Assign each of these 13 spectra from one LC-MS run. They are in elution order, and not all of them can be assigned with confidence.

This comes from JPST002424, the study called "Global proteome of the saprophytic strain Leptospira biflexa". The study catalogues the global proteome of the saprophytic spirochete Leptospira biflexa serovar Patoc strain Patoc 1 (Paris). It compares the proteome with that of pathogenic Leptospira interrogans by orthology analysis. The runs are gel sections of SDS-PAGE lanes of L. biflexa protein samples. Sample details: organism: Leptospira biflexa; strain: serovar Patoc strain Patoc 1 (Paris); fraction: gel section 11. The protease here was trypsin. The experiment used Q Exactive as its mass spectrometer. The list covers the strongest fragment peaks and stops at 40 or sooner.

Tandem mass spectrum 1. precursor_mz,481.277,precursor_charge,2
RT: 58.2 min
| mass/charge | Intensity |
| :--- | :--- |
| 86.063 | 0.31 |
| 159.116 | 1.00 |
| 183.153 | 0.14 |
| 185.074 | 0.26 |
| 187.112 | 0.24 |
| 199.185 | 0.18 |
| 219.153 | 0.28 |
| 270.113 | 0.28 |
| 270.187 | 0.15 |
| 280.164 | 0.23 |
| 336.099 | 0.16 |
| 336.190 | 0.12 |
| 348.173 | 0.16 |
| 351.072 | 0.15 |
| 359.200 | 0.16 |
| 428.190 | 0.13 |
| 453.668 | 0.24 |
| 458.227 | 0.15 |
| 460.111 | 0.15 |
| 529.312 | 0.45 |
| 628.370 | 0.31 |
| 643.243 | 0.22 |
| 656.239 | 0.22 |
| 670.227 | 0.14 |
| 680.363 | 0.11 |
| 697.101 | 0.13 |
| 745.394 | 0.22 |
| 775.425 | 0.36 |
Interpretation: SVFVIGPDK
Reliability: secure
Theoretical neutral mass: 960.5280 Da; Backbone bonds with an ion: 4 of 8; Observed mass: 960.539 Da
Peak assignments: 359.200: y_3+; 529.312: y_5+; 628.370: y_6+; 775.425: y_7+; 187.112: b_2+; 159.116: a_2+; 270.113: int GPD; 270.187: int VIG

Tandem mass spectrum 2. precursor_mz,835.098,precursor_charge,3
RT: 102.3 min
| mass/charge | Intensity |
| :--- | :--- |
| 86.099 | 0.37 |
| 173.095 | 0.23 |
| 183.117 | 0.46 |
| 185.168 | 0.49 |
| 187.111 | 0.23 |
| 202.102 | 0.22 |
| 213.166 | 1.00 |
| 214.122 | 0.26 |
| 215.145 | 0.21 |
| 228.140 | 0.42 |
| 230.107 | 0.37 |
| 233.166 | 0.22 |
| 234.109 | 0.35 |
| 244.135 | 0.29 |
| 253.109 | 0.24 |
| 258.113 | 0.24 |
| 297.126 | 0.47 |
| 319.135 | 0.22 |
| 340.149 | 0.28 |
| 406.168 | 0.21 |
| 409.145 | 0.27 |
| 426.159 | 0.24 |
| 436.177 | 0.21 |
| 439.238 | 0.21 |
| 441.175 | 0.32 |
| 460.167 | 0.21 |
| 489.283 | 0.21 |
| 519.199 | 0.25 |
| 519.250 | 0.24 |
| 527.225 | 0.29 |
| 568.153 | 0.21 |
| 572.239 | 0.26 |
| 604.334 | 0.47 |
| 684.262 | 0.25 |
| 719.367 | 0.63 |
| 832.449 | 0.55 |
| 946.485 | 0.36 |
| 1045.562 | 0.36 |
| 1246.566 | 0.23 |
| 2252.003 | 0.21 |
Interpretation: VLFEEEGQQEGVIVNIDSEQIK
Reliability: probable
Theoretical neutral mass: 2502.2490 Da; Backbone bonds with an ion: 8 of 21; Observed mass: 2502.272 Da
Peak assignments: 604.334: y_5+; 719.367: y_6+; 832.449: y_7+; 946.485: y_8+; 1045.562: y_9+; 213.166: b_2+; 489.283: b_4+; 1246.566: b_11+; 185.168: a_2+; 406.168: int FEE; 460.167: int DSEQ; 519.250: int LFEE; 86.099: imm. L/I

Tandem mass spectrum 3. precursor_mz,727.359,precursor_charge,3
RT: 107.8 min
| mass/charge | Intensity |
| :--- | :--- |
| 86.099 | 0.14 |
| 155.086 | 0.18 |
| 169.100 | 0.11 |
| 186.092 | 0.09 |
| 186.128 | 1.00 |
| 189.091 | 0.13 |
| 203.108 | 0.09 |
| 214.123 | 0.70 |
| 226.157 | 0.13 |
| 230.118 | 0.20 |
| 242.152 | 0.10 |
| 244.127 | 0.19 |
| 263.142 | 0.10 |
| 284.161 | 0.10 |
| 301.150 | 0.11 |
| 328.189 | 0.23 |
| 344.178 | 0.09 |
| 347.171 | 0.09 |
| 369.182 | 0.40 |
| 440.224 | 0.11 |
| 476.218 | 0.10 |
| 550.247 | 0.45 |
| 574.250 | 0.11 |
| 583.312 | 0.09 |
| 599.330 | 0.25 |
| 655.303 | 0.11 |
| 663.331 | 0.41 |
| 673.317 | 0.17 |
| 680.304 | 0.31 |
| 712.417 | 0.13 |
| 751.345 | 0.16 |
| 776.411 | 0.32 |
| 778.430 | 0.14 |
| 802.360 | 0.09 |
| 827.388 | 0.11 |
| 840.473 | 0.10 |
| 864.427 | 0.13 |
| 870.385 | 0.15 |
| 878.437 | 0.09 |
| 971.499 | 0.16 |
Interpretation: VPEDHEYSIFVLAGFEGDR
Reliability: probable
Theoretical neutral mass: 2179.0222 Da; Backbone bonds with an ion: 6 of 18; Observed mass: 2179.055 Da
Peak assignments: 347.171: y_3+; 476.218: y_4+; 680.304: y_6+; 751.345: y_7+; 864.427: y_8+; 870.385: b_7+; 86.099: imm. L/I

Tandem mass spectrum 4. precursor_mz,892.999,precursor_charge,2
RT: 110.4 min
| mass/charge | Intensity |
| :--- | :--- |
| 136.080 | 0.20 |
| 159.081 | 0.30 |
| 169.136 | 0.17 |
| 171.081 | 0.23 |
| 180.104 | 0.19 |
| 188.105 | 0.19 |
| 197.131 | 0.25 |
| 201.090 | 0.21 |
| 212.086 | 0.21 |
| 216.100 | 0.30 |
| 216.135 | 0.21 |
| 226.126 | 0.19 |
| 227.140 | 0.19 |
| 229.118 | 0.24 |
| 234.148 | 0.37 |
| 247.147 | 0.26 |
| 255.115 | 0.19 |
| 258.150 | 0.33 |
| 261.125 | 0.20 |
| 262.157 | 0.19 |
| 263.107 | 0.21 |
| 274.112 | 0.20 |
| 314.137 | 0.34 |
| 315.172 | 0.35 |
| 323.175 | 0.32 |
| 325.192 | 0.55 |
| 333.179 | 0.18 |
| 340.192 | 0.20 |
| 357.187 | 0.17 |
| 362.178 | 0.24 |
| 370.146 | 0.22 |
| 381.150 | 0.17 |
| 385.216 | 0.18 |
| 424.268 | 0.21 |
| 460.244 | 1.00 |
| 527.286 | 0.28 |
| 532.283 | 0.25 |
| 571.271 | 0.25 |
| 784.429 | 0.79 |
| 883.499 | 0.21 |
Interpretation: SAVGLDFVLVPVQPESK
Reliability: probable
Theoretical neutral mass: 1783.9720 Da; Backbone bonds with an ion: 7 of 16; Observed mass: 1783.983 Da
Peak assignments: 234.148: y_2+; 460.244: y_4+; 784.429: y_7+; 883.499: y_8+; 159.081: b_2+; 258.150: b_3+; 315.172: b_4+; 216.135: y_2-H2O+; 571.271: y_5-NH3+; 314.137: int PES; 325.192: int PVQ; 362.178: int DFV; 385.216: int VGLD; 424.268: int VPVQ

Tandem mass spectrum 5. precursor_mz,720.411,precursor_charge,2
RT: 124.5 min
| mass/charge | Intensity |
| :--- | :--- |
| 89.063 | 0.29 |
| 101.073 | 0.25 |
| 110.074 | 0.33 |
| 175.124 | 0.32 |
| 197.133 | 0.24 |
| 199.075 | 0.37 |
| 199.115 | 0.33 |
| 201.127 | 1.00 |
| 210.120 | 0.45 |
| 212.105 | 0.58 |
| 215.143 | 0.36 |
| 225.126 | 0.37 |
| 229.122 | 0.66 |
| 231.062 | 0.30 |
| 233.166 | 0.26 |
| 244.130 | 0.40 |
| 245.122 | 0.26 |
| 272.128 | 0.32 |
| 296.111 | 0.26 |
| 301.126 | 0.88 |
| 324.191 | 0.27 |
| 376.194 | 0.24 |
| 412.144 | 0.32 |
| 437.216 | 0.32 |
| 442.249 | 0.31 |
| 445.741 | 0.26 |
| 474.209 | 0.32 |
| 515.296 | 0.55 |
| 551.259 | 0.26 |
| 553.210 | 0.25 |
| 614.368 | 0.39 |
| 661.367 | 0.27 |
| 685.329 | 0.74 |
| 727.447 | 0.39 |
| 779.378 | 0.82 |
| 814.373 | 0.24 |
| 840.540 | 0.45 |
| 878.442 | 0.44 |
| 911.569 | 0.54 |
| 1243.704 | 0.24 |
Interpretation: DINWALLVGSVPR
Reliability: secure
Theoretical neutral mass: 1438.7932 Da; Backbone bonds with an ion: 7 of 12; Observed mass: 1438.807 Da
Peak assignments: 175.124: y_1+; 515.296: y_5+; 614.368: y_6+; 727.447: y_7+; 840.540: y_8+; 911.569: y_9+; 229.122: b_2+; 201.127: a_2+; 244.130: int VGS

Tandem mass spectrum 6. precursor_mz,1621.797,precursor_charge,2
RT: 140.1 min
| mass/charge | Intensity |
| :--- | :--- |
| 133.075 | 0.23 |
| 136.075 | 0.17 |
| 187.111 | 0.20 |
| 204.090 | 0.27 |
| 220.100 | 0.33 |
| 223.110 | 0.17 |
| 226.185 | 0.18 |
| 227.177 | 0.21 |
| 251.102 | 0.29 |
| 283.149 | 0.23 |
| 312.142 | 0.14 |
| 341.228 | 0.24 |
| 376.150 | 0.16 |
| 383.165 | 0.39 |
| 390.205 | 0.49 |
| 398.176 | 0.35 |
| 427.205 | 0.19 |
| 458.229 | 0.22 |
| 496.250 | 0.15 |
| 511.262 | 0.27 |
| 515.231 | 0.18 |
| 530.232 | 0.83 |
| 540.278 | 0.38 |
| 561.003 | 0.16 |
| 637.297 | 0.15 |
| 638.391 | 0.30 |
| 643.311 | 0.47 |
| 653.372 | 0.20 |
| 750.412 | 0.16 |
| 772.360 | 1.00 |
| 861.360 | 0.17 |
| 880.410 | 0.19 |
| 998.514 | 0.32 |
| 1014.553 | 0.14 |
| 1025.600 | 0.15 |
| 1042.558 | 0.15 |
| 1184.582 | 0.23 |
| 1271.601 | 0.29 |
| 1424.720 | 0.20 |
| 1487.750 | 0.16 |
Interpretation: IIKGPEGTDSGESLTFADPSQNLIEIFYSN
Reliability: probable
Theoretical neutral mass: 3241.5667 Da; Backbone bonds with an ion: 11 of 29; Observed mass: 3241.579 Da
Peak assignments: 220.100: y_2+; 383.165: y_3+; 530.232: y_4+; 643.311: y_5+; 772.360: y_6+; 1424.720: y_12+; 227.177: b_2+; 638.391: b_6+; 998.514: b_10+; 1184.582: b_12+; 1271.601: b_13+; 223.110: int YS-CO; 251.102: int YS; 390.205: int EIF; 398.176: int FYS; 511.262: int IFYS; 540.278: int PSQNL; 653.372: int PSQNLI; 136.075: imm. Y

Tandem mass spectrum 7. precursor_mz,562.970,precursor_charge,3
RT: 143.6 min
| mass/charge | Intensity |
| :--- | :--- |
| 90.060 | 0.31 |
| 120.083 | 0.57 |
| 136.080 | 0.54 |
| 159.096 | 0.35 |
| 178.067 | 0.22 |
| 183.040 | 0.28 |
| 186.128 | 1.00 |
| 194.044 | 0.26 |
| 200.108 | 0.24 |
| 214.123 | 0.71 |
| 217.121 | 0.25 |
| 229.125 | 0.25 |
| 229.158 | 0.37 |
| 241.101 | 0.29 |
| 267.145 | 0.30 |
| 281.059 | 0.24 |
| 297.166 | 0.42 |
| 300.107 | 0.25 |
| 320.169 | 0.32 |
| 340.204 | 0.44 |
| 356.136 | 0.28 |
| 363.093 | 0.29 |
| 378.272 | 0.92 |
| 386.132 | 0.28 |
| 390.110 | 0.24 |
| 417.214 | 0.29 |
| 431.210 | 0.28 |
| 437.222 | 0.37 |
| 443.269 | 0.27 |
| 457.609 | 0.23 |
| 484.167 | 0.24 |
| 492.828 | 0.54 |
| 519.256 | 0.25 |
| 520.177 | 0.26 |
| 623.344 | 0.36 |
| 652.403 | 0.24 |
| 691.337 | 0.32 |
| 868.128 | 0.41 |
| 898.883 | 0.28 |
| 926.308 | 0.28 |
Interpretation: NVAAFLDSFVELAYK
Reliability: uncertain
Observed mass: 1685.888 Da
Peak assignments: 623.344: y_5+; 214.123: b_2+; 267.145: b_3-H2O+; 186.128: a_2+; 120.083: imm. F

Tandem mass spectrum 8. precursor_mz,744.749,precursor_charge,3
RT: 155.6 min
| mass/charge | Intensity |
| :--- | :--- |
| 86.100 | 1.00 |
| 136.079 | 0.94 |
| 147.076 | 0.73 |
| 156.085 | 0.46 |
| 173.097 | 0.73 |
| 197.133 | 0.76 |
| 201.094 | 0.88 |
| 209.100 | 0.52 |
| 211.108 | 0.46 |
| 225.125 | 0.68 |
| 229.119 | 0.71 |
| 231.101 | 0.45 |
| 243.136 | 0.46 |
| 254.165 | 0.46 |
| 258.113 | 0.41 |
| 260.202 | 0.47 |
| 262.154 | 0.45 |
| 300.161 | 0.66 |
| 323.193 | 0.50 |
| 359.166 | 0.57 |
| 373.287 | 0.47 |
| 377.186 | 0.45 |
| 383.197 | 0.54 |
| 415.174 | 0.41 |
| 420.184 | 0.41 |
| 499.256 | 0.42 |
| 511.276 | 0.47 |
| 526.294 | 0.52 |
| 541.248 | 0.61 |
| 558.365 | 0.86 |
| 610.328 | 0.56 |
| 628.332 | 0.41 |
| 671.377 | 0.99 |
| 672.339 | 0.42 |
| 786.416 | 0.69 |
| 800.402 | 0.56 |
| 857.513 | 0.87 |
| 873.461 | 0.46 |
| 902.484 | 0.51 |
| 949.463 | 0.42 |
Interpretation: EAVSLQITQEYLDALGQILK
Reliability: probable
Theoretical neutral mass: 2231.2049 Da; Backbone bonds with an ion: 7 of 19; Observed mass: 2231.225 Da
Peak assignments: 260.202: y_2+; 373.287: y_3+; 558.365: y_5+; 857.513: y_8+; 201.094: b_2+; 300.161: b_3+; 628.332: b_6+; 610.328: b_6-H2O+; 173.097: a_2+; 359.166: int TQE; 86.100: imm. L/I; 136.079: imm. Y

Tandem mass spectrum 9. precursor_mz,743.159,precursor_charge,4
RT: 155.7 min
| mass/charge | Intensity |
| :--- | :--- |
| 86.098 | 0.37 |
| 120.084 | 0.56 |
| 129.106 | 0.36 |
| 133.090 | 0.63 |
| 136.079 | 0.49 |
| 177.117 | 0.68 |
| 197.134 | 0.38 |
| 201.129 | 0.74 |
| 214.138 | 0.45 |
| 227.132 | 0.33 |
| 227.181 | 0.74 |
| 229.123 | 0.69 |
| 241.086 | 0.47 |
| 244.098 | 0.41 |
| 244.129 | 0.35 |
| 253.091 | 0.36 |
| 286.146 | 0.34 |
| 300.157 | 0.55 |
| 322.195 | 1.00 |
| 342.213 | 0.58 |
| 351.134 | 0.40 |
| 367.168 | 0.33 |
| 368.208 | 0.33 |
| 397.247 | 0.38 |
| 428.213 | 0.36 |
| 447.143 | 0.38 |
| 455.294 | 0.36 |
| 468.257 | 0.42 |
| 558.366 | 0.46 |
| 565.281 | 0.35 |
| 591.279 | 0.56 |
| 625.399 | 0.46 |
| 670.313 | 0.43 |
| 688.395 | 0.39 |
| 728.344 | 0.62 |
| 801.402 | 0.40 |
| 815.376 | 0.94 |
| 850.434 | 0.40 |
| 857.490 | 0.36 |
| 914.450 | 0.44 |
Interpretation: LLVELGYQIISDEDKLLIVSYQDFR
Reliability: probable
Theoretical neutral mass: 2968.5797 Da; Backbone bonds with an ion: 8 of 24; Observed mass: 2968.607 Da
Peak assignments: 322.195: y_2+; 565.281: y_4+; 728.344: y_5+; 815.376: y_6+; 914.450: y_7+; 227.181: b_2+; 455.294: b_4+; 625.399: b_6+; 300.157: int ELG; 342.213: int LVE; 447.143: int SDED; 86.098: imm. L/I; 120.084: imm. F; 136.079: imm. Y

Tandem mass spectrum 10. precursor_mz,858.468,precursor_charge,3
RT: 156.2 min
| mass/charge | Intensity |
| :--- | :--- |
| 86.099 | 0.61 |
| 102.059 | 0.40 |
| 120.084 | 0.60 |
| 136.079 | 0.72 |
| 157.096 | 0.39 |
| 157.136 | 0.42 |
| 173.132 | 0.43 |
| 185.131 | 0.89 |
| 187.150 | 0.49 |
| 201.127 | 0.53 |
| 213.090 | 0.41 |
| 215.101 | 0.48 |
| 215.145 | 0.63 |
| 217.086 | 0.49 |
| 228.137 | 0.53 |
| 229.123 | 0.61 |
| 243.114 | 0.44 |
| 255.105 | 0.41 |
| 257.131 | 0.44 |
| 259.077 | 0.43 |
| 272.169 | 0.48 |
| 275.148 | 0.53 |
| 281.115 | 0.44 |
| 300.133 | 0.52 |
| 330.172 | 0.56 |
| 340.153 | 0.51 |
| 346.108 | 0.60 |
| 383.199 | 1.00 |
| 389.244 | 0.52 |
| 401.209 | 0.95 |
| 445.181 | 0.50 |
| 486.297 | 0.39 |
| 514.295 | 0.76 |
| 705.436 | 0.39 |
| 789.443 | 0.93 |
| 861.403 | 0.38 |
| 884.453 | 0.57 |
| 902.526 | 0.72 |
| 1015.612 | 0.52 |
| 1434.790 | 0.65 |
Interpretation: ALSEIQNQIVEM[Oxidation]SVLIASEILEK
Reliability: probable
Theoretical neutral mass: 2572.3670 Da; Backbone bonds with an ion: 9 of 22; Observed mass: 2572.382 Da
Peak assignments: 389.244: y_3+; 789.443: y_7+; 902.526: y_8+; 1015.612: y_9+; 185.131: b_2+; 272.169: b_3+; 401.209: b_4+; 514.295: b_5+; 884.453: b_8+; 383.199: b_4-H2O+; 157.136: a_2+; 486.297: a_5+; 330.172: int LSE; 86.099: imm. L/I; 102.059: imm. E

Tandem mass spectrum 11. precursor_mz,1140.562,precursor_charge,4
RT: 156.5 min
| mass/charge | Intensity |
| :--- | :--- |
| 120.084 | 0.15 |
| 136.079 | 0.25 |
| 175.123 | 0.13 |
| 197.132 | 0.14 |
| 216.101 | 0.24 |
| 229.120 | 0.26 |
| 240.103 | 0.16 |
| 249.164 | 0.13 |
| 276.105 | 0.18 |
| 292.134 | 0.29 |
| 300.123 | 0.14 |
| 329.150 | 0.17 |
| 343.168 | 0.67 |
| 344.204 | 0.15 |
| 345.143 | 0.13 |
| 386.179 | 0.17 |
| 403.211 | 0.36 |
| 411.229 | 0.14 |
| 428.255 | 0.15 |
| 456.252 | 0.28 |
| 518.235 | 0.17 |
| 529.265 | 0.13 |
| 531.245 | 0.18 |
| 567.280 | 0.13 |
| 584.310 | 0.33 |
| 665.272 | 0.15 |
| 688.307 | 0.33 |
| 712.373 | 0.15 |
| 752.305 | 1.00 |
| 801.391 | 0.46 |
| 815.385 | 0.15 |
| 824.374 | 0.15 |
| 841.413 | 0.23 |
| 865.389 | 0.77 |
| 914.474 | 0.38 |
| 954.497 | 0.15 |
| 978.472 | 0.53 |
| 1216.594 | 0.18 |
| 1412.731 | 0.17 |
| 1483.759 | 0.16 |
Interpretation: LDNLQQEIDFLTALYQAELSQM[Oxidation]QTQISETNVILSM[Oxidation]DNNR
Reliability: probable
Theoretical neutral mass: 4558.1843 Da; Backbone bonds with an ion: 15 of 38; Observed mass: 4558.219 Da
Peak assignments: 175.123: y_1+; 403.211: y_3+; 518.235: y_4+; 665.272: y_5+; 752.305: y_6+; 865.389: y_7+; 978.472: y_8+; 229.120: b_2+; 343.168: b_3+; 456.252: b_4+; 584.310: b_5+; 712.373: b_6+; 841.413: b_7+; 954.497: b_8+; 1216.594: b_10+; 386.179: y_3-NH3+; 688.307: y_6-CH4SO+; 801.391: y_7-CH4SO+; 914.474: y_8-CH4SO+; 567.280: b_5-NH3+; 1412.731: b_12-H2O+; 1483.759: b_13-H2O+; 428.255: a_4+; 216.101: int SQ; 276.105: int QM[Oxidation]; 292.134: int YQ; 329.150: int QAE; 345.143: int ETN; 120.084: imm. F; 136.079: imm. Y

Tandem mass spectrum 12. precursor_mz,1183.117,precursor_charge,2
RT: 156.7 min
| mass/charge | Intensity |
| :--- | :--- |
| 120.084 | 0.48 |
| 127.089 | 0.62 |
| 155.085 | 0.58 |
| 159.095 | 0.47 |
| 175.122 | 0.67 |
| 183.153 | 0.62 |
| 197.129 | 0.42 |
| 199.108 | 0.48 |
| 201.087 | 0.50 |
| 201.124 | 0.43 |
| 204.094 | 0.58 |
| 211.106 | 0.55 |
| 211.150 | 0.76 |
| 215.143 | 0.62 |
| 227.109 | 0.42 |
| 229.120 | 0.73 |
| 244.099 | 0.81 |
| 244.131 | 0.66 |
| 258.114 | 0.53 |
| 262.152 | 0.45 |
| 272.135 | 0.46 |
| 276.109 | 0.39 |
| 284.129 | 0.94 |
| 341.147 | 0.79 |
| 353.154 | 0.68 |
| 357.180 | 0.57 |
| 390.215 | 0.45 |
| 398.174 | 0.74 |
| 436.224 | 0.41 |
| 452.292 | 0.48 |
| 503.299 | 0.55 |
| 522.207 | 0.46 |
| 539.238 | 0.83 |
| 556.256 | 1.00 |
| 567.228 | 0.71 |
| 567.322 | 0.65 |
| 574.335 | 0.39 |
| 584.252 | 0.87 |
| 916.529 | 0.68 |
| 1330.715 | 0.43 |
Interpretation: GPENWPIIQDLADTLGAALGASR
Reliability: secure
Theoretical neutral mass: 2364.2074 Da; Backbone bonds with an ion: 11 of 22; Observed mass: 2364.219 Da
Peak assignments: 175.122: y_1+; 262.152: y_2+; 390.215: y_4+; 503.299: y_5+; 574.335: y_6+; 916.529: y_10+; 1330.715: y_14+; 155.085: b_2+; 284.129: b_3+; 398.174: b_4+; 584.252: b_5+; 567.228: b_5-NH3+; 127.089: a_2+; 556.256: a_5+; 341.147: int PEN; 357.180: int IQD; 452.292: int PIIQ; 567.322: int PIIQD; 159.095: imm. W

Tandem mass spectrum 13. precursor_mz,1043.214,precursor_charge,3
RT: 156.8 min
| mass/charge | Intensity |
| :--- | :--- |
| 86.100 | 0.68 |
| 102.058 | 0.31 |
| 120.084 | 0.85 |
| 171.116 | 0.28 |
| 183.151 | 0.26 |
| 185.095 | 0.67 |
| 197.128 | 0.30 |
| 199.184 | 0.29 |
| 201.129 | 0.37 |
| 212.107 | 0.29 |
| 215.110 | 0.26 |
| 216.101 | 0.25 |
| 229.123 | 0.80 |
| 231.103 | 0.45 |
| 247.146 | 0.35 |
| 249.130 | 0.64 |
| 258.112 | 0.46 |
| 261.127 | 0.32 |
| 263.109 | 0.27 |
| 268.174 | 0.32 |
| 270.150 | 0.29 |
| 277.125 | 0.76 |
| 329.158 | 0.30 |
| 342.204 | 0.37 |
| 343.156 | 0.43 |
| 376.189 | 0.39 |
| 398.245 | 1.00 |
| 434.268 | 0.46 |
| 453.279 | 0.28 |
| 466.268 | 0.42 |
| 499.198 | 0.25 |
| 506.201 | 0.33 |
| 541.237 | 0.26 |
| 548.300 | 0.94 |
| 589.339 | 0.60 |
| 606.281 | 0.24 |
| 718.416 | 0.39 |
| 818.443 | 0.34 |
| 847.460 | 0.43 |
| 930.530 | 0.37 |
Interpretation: KVFDVVELLDLFEVFETEQEAVNSLSK
Reliability: uncertain
Observed mass: 3126.620 Da
Peak assignments: 434.268: y_4+; 548.300: y_5+; 718.416: y_7+; 847.460: y_8+; 589.339: b_5+; 930.530: b_8+; 86.100: imm. L/I; 102.058: imm. E; 120.084: imm. F